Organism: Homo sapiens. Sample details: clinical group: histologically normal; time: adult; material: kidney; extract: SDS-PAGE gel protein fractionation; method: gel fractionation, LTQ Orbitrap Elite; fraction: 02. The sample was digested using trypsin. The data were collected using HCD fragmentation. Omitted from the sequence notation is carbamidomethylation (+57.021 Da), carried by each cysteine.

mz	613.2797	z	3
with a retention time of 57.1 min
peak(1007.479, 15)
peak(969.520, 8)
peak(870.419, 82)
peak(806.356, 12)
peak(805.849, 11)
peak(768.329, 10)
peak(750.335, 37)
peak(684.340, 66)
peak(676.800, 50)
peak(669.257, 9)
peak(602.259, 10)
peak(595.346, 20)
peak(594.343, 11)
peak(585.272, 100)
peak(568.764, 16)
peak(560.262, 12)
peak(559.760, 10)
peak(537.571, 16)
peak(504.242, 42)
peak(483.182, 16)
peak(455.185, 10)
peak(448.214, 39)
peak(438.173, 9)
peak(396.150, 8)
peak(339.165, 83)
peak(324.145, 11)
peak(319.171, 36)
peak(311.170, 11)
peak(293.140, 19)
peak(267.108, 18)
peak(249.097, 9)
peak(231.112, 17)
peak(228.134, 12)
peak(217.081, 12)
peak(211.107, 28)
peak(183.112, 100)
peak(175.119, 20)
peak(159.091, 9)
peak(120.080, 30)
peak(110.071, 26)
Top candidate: (pyro)-QVQFSEEHWVHESGR (99%)
Modifications: cyclisation to pyroglutamate on the N-terminus
Elemental formula: C81H112N24O26
Theoretical neutral mass: 1836.8180 Da
Backbone bonds with an ion: 11 of 14
Source protein: Basement membrane-specific heparan sulfate proteoglycan core protein (HSPG2, P98160)
Location: 661-675
Species: Homo sapiens
Residues whose order the peaks leave open: Q1-V2, S5-E6, S13-G14
Explained peaks: 110.071: immonium H, 120.080: immonium F, 159.091: immonium W, 175.119: y1, 183.112: a2, 211.107: b2, 217.081: int. SE, 228.134: int. VQ, 249.097: int. EH-H2O, 267.108: int. EH, 293.140: y5²⁺, 311.170: a3, 319.171: y3, 324.145: int. HW, 339.165: b3, 396.150: int. EEH, 448.214: y4, 483.182: int. SEEH, 504.242: y8²⁺, 559.760: y9-H2O²⁺, 560.262: y9-H2O²⁺+i, 568.764: y9²⁺, 585.272: y5, 676.800: y11²⁺, 684.340: y6, 750.335: y12²⁺, 805.849: y13-NH3²⁺, 806.356: y13-NH3²⁺+i, 870.419: y7, 1007.479: y8